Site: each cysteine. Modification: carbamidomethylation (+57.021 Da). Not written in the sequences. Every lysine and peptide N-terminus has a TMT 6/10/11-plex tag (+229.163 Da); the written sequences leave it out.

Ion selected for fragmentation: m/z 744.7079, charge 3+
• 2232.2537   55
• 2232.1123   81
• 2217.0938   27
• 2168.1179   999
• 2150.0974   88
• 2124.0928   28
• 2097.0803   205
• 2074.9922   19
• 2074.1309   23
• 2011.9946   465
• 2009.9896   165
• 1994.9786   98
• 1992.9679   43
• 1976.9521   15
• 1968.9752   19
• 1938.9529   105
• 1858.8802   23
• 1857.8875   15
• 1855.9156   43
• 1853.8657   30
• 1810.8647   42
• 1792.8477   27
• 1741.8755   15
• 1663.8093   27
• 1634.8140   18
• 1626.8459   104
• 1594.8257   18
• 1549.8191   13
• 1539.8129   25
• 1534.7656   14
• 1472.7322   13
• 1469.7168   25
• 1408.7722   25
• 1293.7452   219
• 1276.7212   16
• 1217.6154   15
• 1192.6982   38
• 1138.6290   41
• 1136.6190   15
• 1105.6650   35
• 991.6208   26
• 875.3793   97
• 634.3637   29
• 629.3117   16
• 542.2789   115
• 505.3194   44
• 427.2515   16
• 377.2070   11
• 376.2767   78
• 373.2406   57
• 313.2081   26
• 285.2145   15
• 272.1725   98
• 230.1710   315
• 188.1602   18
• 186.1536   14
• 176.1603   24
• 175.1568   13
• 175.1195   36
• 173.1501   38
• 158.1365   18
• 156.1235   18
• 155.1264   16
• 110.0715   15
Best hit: M[+15.9949]NDSMDTSNKEEK, probability 0.99
Mods: oxidation on M1 | Theoretical neutral mass: 2231.1018 Da | Precursor mass error: +0.0 ppm | Backbone bonds with an ion: 12 of 12 | Protein: Retinoblastoma-associated protein (RB1, P06400) | Species: Homo sapiens | Measured neutral mass: 2231.102 Da
Fragment assignments: whole tag (230.17), y1 (376.28), b1 (377.21), b2-CH4SO (427.25), y2 (505.32), b3-CH4SO (542.28), b4-CH4SO (629.31), y3 (634.36), b6-CH4SO (875.38), y4 (991.62), y5 (1105.67), y6 (1192.70), y7-NH3 (1276.72), y7 (1293.75), y8 (1408.77), b10-CH4SO (1534.77), y9 (1539.81), y10 (1626.85), b11-CH4SO (1663.81), y11 (1741.88), b12-CH4SO (1792.85), y12 (1855.92), prec (2232.11)

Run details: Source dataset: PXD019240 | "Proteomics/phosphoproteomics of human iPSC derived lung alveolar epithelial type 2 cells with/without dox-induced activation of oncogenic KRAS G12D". The sample was sourced from Homo sapiens. Sample details: strain: iPSC line with NKX2-1 GFP and SFTPC tdTomato reporters; material: iPSC-derived alveolar epithelial type 2 cells; genotype: doxycycline-inducible KRAS G12D in AAVS1; extract: whole proteome; tmt mix: doxycycline vs vehicle. Digestion: trypsin. Instrument = Q Exactive HF-X. Multiply charged fragments may be listed at their singly charged m/z, since the data were charge-deconvoluted.